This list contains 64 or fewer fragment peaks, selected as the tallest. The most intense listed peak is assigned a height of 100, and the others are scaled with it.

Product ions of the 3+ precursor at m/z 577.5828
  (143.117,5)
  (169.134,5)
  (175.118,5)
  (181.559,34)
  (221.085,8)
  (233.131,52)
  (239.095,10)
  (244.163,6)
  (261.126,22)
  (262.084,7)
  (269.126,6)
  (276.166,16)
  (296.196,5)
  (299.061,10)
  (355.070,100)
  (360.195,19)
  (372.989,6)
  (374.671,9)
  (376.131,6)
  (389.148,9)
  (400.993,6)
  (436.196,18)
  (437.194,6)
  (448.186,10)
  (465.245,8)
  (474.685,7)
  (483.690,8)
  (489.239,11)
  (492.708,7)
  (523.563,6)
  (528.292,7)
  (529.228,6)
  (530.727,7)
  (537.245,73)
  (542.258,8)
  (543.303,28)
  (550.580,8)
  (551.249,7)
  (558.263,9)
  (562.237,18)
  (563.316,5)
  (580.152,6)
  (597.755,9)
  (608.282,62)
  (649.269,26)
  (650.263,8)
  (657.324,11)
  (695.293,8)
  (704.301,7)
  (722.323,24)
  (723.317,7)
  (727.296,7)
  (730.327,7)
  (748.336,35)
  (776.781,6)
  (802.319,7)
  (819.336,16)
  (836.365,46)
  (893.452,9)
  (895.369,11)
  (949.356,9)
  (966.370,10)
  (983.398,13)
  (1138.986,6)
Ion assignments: 175.118 y1, 233.131 a2, 261.126 b2, 262.084 internal M[Oxidation]N, 269.126 y4^2, 276.166 y2, 296.196 b3-CH4SO, 360.195 b3, 376.131 internal M[Oxidation]NN, 389.148 internal VEC[Carbamidomethyl], 436.196 y3, 483.690 y8-NH3^2, 489.239 b4, 537.245 y4, 608.282 y5, 649.269 b5, 722.323 y6, 727.296 y12-NH3^2, 730.327 b6-H2O, 748.336 b6, 819.336 y7-NH3, 836.365 y7, 895.369 b7, 966.370 y8-NH3, 983.398 y8
Ranked matches:
1. M[Oxidation]IVEC[Carbamidomethyl]VM[Oxidation]NNATC[Carbamidomethyl]TR (99%)
Formula: C66H115N21O25S4
Theoretical neutral mass: 1729.7256 Da
Precursor error: +0.6 ppm
Bonds covered: 12 of 13
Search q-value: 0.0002
Protein match: Fatty acid-binding protein 5 (Fabp5, Q05816)
Protein positions: 116-129
Observed mass: 1729.727 Da
Stretches of unproven order: M1-I2

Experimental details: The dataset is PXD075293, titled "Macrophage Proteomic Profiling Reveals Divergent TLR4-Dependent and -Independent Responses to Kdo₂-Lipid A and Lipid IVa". Sample from Mus musculus. Sample details: strain: immortalized bone-marrow-derived macrophages (iBMDM); material: cells; genotype: AOAH knockout; treatment: Pam3CSK4 priming then transfected Kdo2-lipid A (double stimulation); time: 6 h priming then 24 h transfection. Protein cleavage by trypsin. Fragmentation: HCD; instrument: LTQ Orbitrap Elite.